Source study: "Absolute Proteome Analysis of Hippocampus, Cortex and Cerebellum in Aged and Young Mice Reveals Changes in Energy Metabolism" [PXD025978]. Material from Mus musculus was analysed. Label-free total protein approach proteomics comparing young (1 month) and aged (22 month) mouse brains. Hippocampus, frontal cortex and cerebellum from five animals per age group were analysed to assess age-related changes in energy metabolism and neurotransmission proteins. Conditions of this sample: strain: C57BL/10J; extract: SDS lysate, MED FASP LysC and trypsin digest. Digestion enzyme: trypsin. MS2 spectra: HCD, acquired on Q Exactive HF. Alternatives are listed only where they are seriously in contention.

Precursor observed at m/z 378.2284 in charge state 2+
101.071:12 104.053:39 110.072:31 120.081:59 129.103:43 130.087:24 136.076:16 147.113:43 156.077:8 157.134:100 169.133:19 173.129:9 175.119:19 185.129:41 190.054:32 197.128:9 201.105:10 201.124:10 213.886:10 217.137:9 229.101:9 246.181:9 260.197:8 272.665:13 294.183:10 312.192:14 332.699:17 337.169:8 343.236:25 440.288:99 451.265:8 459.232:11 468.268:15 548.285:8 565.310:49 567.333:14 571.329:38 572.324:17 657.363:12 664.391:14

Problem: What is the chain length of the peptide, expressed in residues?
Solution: Its length is 7 residues.

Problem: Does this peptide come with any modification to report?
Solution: No, none.

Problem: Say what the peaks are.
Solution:
mz,ion
104.053,immonium M
129.103,y1-18
130.087,y1-17
147.113,y1
157.134,a2
169.133,internal PV-28
185.129,b2
197.128,internal PV
201.105,internal MP-28
229.101,internal MP
246.181,y2
294.183,internal PPV
343.236,y3
440.288,y4
571.329,y5

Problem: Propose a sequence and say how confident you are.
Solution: {"ALMPPVK": "99%"}

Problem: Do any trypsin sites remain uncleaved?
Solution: No site was missed.

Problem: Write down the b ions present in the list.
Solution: b2.

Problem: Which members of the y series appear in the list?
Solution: y1, y2, y3, y4 and y5.